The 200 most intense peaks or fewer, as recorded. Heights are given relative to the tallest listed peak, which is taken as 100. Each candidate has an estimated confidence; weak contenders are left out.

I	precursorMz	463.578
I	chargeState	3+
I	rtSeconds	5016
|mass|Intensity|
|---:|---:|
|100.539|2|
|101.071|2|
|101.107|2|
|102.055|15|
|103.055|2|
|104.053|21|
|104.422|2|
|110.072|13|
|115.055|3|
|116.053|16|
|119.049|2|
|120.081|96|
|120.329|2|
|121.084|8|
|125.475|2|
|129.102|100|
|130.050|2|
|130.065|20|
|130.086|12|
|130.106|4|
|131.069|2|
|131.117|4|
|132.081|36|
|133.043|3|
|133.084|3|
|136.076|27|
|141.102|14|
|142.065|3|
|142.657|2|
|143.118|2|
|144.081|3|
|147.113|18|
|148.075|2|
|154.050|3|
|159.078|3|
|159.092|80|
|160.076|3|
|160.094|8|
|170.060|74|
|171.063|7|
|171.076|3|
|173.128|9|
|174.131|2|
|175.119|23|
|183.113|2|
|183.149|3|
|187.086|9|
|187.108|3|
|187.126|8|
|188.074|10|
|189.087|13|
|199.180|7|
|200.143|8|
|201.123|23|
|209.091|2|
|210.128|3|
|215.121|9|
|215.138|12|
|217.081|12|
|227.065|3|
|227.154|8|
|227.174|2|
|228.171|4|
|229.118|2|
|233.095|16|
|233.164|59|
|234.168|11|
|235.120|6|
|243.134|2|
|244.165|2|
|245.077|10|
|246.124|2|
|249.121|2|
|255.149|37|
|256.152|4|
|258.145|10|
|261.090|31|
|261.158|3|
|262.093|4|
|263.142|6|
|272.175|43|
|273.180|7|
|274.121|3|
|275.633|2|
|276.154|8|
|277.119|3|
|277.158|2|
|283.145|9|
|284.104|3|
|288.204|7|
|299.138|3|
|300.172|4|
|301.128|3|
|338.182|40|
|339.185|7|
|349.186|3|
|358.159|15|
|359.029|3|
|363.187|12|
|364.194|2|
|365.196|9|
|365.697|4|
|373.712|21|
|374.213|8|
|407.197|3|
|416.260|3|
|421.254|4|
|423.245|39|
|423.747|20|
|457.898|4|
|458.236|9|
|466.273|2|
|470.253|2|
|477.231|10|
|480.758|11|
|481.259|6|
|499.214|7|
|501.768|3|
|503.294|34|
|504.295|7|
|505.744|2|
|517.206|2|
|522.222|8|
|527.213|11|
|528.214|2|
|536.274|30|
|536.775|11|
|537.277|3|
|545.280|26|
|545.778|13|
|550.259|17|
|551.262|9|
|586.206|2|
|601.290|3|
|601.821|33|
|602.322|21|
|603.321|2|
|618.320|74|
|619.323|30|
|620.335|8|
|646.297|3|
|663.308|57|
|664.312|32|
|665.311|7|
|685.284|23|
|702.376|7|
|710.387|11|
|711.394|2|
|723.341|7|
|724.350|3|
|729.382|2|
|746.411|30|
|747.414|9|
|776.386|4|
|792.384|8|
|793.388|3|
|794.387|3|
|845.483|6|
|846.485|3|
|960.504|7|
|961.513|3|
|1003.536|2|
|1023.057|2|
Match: WIEDVKDSQLR - 0.99
PTMs: none; Monoisotopic mass: 1387.7096 Da; Matched intensity: 35%; Bond coverage: 10 of 10; Taxon: Homo sapiens
What each peak is: 101.071 immonium Q, 101.107 immonium K, 102.055 immonium E, 159.092 immonium W, 160.094 immonium W M+1, 175.119 y1, 272.175 a2, 273.180 a2 M+1, 288.204 y2, 300.172 b2, 358.159 internal IED, 365.196 y6-NH3++, 365.697 y6-NH3++ M+1, 373.712 y6++, 374.213 y6++ M+1, 416.260 y3, 423.245 y7++, 423.747 y7++ M+1, 457.898 parent-NH3+++, 480.758 y8++, 481.259 y8++ M+1, 503.294 y4, 504.295 y4 M+1, 536.274 y9-H2O++, 536.775 y9-H2O++ M+1, 537.277 y9-H2O++ M+2, 545.280 y9++, 545.778 y9++ M+1, 601.290 y5-NH3, 601.821 y10++, 602.322 y10++ M+1, 618.320 y5, 619.323 y5 M+1, 729.382 y6-NH3, 746.411 y6, 747.414 y6 M+1, 845.483 y7, 846.485 y7 M+1, 960.504 y8, 961.513 y8 M+1

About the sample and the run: The biological source of the sample is Homo sapiens. Conditions of this sample: strain: LoVo. Digestion enzyme: trypsin. Method used for fragmentation: HCD.